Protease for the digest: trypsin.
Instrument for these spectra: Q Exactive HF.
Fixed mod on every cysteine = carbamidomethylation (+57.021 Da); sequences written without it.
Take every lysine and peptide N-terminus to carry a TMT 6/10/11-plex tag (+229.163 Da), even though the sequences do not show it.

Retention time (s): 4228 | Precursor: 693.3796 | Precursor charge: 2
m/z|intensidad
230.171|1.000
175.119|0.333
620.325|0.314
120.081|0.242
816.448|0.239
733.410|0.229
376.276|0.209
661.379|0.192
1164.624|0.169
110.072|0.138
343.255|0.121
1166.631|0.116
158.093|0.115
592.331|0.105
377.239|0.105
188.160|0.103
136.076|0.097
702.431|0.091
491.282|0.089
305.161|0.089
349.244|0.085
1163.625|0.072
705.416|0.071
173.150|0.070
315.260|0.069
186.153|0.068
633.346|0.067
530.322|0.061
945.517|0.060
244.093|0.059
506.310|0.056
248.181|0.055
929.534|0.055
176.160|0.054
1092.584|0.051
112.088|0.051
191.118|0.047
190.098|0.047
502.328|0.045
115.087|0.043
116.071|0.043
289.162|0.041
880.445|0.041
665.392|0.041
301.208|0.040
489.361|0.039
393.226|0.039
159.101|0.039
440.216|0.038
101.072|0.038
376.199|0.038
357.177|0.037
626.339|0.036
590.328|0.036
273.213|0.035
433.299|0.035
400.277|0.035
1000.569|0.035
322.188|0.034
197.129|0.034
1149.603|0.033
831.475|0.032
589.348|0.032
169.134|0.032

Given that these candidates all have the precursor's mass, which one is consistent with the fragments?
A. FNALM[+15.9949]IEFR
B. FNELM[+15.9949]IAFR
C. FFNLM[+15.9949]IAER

Candidate B, FNELM[+15.9949]IAFR. Matched b and y ions per candidate: 4 for A, 9 for B and 2 for C.

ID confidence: confident
Fragment matches:
- y1, 175.12
- y2, 322.19
- y3, 393.23
- y4, 506.31
- b1, 377.24
- b2, 491.28
- b3, 620.33
- b4, 733.41
- b5, 880.45
- y1-NH3, 158.09
- y2-NH3, 305.16
- y3-NH3, 376.20
- y5-CH4SO, 589.35
- y6-CH4SO, 702.43
- y7-CH4SO, 831.48
- y8-CH4SO, 945.52
- b5-CH4SO, 816.45
- b6-CH4SO, 929.53
- b7-CH4SO, 1000.57
- a1, 349.24
- a3, 592.33
- a4, 705.42
- precursor-CH4SO++, 661.38
- internal-NEL, 357.18
- Imm-R-NH3, 112.09
- Imm-F, 120.08
- tag ion, 230.17